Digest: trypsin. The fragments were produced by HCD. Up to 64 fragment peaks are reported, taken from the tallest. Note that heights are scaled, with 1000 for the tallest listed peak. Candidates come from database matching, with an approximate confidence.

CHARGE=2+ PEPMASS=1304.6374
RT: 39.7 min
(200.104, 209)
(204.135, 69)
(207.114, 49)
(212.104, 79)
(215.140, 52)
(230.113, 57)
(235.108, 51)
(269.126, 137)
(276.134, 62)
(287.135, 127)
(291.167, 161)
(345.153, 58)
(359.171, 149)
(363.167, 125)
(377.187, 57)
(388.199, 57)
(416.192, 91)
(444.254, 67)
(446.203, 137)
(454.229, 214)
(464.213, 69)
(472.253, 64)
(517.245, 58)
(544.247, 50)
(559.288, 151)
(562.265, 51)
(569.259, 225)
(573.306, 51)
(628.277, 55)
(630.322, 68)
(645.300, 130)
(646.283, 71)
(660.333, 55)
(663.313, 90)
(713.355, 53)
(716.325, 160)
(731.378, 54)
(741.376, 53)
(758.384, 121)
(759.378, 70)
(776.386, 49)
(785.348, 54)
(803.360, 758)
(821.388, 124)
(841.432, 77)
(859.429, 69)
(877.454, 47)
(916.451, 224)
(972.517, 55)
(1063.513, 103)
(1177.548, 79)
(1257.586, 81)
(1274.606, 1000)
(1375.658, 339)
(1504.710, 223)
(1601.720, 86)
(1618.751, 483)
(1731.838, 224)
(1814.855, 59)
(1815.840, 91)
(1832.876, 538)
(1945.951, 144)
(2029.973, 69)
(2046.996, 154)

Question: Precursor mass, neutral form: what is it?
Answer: 2607.260 Da. Working: subtract the proton mass 1.00728 from the m/z, then multiply by 2.

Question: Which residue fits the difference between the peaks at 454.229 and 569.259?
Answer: For a gap of 115.030, the match is aspartate (D), with residue mass 115.027.

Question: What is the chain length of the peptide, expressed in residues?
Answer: Peptide length = 23 residues.

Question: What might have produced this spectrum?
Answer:
1. AQSFQTITLNETPNFISFDYSGK | firm

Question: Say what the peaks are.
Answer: y11 1274.606, y7 803.360, y16 1832.876, y14 1618.751, y12 1375.658, y5 569.259, y8 916.451, y15 1731.838, y13 1504.710, y4 454.229, b2 200.104, y3 291.167, y6 716.325, y18 2046.996, int(PNFIS) 559.288, int(PNF) 359.171, y17 1945.951, b3-H2O 269.126, b6-H2O 645.300, b3 287.135, int(QSF) 363.167, b7-H2O 758.384, y9 1063.513, b4-H2O 416.192, y16-NH3 1815.840, b6 663.313, y14-NH3 1601.720, y11-NH3 1257.586, int(PN) 212.104, y10 1177.548, b6-NH3 646.283, b7-NH3 759.378, int(SFQT) 464.213, b8-H2O 859.429, y2 204.135, y18-NH3 2029.973, int(FQ) 276.134, y16-H2O 1814.855, int(QT) 230.113, b9-H2O 972.517, y7-H2O 785.348, int(TI) 215.140, b5 562.265, int(SF) 235.108, b5-H2O 544.247, b7 776.386, int(SF-CO) 207.114, b8 877.454

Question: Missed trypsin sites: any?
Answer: None.

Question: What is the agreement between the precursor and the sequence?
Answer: The calculated value is m/z 1304.6319, and the resulting error is +4.2 ppm.